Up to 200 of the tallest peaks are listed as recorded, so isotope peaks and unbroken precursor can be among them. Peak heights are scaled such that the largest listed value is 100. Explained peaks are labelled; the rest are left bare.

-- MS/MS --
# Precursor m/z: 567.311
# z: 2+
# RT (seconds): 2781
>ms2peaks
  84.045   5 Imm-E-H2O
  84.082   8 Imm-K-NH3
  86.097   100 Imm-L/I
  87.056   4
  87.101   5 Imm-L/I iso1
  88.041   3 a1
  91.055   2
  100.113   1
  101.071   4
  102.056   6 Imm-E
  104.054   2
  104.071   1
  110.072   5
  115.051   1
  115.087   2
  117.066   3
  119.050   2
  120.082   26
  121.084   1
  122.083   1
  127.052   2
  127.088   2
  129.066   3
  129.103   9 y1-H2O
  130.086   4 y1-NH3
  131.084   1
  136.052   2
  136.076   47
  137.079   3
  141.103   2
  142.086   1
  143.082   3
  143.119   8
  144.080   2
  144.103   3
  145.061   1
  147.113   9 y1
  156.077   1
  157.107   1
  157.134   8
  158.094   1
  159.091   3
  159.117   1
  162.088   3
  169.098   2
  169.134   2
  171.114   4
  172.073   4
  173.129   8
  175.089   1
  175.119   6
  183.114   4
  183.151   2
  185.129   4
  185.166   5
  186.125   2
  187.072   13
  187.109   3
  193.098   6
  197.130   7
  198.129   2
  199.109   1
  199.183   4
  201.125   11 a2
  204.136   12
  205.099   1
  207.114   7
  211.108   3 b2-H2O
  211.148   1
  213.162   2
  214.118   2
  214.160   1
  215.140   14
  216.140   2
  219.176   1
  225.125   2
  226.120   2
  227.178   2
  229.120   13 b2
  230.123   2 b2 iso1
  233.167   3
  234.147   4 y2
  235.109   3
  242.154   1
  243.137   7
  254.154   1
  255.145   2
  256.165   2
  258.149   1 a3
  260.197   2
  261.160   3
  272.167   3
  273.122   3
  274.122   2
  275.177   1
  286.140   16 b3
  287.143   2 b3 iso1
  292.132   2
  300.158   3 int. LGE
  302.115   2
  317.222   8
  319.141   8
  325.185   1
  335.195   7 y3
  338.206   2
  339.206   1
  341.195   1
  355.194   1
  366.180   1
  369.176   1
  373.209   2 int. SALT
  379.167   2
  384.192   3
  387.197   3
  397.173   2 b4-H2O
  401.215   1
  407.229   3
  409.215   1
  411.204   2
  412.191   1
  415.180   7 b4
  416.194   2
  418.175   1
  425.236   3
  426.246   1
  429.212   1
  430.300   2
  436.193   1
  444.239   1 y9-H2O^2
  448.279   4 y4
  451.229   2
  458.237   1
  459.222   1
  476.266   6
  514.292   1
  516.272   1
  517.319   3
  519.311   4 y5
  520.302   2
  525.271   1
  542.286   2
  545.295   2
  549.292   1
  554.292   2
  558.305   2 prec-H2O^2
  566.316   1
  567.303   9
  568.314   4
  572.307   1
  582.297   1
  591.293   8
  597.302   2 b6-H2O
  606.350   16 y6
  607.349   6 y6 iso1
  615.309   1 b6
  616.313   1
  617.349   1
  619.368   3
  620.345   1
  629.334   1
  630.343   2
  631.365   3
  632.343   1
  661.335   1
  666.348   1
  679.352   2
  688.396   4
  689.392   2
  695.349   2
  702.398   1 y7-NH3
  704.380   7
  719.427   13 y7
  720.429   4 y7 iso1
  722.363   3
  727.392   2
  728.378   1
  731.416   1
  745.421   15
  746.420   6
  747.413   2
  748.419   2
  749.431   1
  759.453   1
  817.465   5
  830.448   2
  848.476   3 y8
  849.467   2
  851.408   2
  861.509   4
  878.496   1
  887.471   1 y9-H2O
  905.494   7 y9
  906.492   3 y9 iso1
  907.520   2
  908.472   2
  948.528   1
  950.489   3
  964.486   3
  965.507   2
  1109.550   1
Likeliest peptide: (+27.99)-SLGEISALTSK (prob. 85%)
Modifications: formylation on the N-terminus
Elemental formula: C48H84N12O19
Calculated mass: 1132.5976 Da
Intensity explained: 36%
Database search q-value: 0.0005
Organism: Homo sapiens
Order not shown by the fragments: S1-L2

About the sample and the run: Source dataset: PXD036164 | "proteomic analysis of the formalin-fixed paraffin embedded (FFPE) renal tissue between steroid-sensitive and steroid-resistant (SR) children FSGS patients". Sample organism: Homo sapiens. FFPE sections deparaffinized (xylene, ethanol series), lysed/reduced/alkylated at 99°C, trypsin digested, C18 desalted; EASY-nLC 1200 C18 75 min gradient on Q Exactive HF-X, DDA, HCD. Sample conditions: material: kidney biopsy, formalin-fixed paraffin-embedded; clinical group: focal segmental glomerulosclerosis (children). The protease used was trypsin. The fragmentation method was HCD.